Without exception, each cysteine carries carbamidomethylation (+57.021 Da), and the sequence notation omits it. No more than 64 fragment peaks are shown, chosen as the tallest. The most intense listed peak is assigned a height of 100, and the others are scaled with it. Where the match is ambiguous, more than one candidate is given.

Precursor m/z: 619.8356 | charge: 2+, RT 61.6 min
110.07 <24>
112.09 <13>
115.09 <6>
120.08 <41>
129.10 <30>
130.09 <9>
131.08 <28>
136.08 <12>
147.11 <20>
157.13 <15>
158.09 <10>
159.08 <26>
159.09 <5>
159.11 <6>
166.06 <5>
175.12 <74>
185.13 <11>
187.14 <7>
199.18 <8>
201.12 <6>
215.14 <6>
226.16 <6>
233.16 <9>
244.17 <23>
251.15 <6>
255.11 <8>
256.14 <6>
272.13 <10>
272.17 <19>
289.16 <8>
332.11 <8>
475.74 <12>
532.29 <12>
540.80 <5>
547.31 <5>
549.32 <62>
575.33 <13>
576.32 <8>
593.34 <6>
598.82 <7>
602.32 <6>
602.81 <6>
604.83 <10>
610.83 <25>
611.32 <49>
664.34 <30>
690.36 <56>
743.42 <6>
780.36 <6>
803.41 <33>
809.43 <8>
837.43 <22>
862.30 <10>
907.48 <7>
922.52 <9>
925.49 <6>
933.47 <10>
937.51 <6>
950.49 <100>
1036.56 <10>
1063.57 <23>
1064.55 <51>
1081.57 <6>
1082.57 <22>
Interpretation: SAIFRDFLNR
Estimated confidence: very strong
Also possible: none close
Precursor error: -0.1 ppm
Matched intensity: 70%
Bond coverage: 7 of 9
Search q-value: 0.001
Observed mass: 1237.657 Da
Specificity: one end was not made by the enzyme
Order taken from the database: I3-R5
Peak annotations: 950.49 y7-NH3; 175.12 y1; 549.32 y4; 690.36 b6; 1064.55 b9; 611.32 precursor-NH3^2; 120.08 F immonium; 803.41 y6-NH3; 664.34 y5; 131.08 a2; 159.08 b2; 610.83 precursor-H2O^2; 244.17 a3; 1063.57 y8-NH3; 837.43 b7; 157.13 internal-AI-CO; 575.33 b5; 112.09 R-NH3 immonium; 475.74 y7-NH3^2; 532.29 y4-NH3; 185.13 internal-AI; 1036.56 a9; 158.09 y1-NH3; 272.13 y2-NH3; 576.32 y9^2; 809.43 a7; 289.16 y2; 540.80 y8^2

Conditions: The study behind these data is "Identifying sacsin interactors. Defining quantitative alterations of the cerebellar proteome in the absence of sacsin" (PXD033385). Organisms in this study: Homo sapiens and Mus musculus. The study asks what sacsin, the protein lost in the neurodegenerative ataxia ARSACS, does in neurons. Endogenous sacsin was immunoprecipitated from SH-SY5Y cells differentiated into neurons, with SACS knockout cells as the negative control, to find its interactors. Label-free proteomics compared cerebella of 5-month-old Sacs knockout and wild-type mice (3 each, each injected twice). Sample details: strain: C57BL/6; material: cerebellum; genotype: Sacs knockout; extract: whole tissue lysate (8 M urea); method: Orbitrap Exploris 480. Digestion: trypsin. Peptide fragmentation: HCD.